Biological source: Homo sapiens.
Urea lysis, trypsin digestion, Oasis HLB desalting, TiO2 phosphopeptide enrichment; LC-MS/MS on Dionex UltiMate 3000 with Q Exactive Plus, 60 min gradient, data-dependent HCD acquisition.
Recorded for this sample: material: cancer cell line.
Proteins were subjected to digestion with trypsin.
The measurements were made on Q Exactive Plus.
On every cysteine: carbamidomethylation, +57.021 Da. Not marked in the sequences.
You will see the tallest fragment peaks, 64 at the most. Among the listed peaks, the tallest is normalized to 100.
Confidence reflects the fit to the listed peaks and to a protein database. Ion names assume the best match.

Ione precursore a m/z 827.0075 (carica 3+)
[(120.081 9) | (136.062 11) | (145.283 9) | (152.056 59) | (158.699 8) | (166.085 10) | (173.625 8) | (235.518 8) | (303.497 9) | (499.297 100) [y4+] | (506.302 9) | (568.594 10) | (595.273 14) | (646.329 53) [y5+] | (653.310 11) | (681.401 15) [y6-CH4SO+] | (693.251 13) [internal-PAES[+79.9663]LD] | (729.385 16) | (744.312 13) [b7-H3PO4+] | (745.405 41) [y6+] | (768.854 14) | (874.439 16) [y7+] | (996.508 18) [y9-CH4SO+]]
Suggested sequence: ALGCCS[+79.9663]LPAES[+79.9663]LDAEVM[+15.9949]PQVR [fairly high]
Explained intensity: 57% | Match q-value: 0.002 | Source protein: Paraneoplastic antigen-like protein 5 (PNMA5, Q96PV4) | Position in protein: 123-143 | Species: Homo sapiens | Observed mass: 2478.001 Da